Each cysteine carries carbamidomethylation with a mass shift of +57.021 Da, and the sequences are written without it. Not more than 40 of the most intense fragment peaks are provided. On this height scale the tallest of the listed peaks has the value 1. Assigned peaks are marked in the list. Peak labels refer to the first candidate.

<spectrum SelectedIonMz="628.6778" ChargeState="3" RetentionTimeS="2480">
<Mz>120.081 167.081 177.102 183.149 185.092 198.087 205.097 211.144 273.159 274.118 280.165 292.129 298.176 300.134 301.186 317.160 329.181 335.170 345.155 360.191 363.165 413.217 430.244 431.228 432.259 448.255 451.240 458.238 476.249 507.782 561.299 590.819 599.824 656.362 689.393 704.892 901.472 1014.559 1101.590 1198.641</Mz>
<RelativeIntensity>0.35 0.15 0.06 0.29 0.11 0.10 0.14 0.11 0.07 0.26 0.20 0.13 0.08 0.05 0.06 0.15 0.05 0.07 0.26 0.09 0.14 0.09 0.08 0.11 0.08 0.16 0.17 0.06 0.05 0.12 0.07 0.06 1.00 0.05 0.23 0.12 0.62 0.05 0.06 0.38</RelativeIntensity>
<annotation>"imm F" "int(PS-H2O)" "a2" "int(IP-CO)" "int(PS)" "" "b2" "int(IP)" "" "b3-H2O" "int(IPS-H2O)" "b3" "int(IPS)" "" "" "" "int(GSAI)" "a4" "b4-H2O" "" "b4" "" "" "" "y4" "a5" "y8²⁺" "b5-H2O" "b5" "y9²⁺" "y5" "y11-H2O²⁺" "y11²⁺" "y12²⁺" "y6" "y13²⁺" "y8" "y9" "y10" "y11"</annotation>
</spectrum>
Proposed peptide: FGSAIPIPSLPDKQ[Deamidated]VTGR
Reliability: 99%
Chemical formula: C85H138N22O26
Monoisotopic mass: 1883.0153 Da
Precursor mass error: -2.0 ppm
Bonds covered: 12 of 17
Species: Homo sapiens
Neutral mass: 1883.012 Da
Order taken from the database: F1-G2, P11-D12, V15-R18

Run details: The sample analysed here came from Homo sapiens. Protease for the digest: trypsin. These are HCD spectra.